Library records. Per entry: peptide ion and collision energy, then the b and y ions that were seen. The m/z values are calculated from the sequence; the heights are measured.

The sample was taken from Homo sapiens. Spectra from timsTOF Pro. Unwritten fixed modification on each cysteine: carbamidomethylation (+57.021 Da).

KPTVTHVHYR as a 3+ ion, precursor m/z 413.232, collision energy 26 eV
226.15=2556(b2)  338.18=4204(y2)  356.19=8408(y5^2+)  406.71=5283(y6^2+)  426.27=4148(b4)
456.25=8184(y7^2+)  475.24=9316(y3)  506.77=4944(y8^2+)  555.30=10000(y9^2+)  574.31=7104(y4)
664.38=4204(b6)  711.37=5283(y5)  812.42=8296(y6)  911.48=3579(y7)  1012.53=5229(y8)

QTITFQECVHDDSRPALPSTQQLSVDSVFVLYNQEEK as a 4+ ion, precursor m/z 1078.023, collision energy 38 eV
405.20=5249(y3)  533.26=2876(y4)  647.30=7188(y5)  735.86=5186(y12^2+)  785.39=7251(y13^2+)
810.36=7061(y6)  848.41=8999(b7)  859.38=8813(b14^2+)  923.45=4812(y7)  999.97=6250(b17^2+)
1022.52=3125(y8)  1048.50=7876(b18^2+)  1092.01=6436(b19^2+)  1107.55=5688(y19^2+)  1169.58=4937(y9)
1212.62=10000(y21^2+)  1327.14=1562(b23^2+)  1355.68=1750(y11)  1370.65=2312(b24^2+)  1470.71=1375(y12)

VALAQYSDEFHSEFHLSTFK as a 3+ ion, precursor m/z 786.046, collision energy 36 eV
284.20=10000(b3)  294.18=3542(y2)  298.18=4792(y5^2+)  482.26=4834(y4)  595.34=3208(y5)
646.36=3584(b6)  690.34=3999(y11^2+)  732.40=2000(y6)  733.39=5044(b7)  812.38=4292(y13^2+)
848.41=792(b8)  855.89=3000(y14^2+)  937.42=4834(y15^2+)  937.94=4041(b16^2+)  1001.45=5625(y16^2+)
1036.97=5957(y17^2+)  1093.51=3501(y18^2+)  1095.55=3208(y9)  1129.03=2084(y19^2+)  1232.61=3542(y10)

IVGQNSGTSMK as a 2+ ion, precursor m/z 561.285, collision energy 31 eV
213.16=7974(b2)  365.19=6274(y3)  523.25=4119(y5)  610.29=4509(y6)  724.33=6143(y7)
852.39=4182(y8)  909.41=10000(y9)  1008.48=1830(y10)

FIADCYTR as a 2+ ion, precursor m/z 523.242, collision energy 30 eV
276.17=1675(y2)  439.23=5156(y3)  599.26=5205(y4)  714.29=2217(y5)  785.32=10000(y6)
898.41=1448(y7)

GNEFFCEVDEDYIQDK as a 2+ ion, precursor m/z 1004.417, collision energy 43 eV
262.14=7969(y2)  301.11=4797(b3)  390.20=8945(y3)  448.18=6260(b4)  503.28=10000(y4)
595.25=5693(b5)  666.35=6587(y5)  755.28=8945(b6)  781.37=5527(y6)  910.42=7480(y7)
983.39=4797(b8)  1025.44=2357(y8)  1098.42=5771(b9)  1124.51=5283(y9)  1253.55=6099(y10)
1413.58=4958(y11)  1505.55=3901(b12)  1618.64=2764(b13)

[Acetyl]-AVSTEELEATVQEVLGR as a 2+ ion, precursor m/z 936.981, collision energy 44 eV
300.16=7051(b3)  401.20=5825(b4)  444.29=2446(y4)  530.25=5034(b5)  573.34=5757(y5)
659.29=6045(b6)  701.39=6904(y6)  772.37=4604(b7)  800.46=2374(y7)  901.41=4749(b8)
901.51=5396(y8)  972.45=4102(b9)  972.55=3669(y9)  1073.50=2878(b10)  1101.59=10000(y10)
1214.67=4675(y11)  1472.76=792(y13)

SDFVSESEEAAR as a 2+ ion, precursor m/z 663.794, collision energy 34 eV
317.19=3042(y3)  575.28=2192(y5)  662.31=5234(y6)  665.28=1053(b6)  791.35=3157(y7)
878.39=10000(y8)  977.45=4824(y9)  1124.52=2164(y10)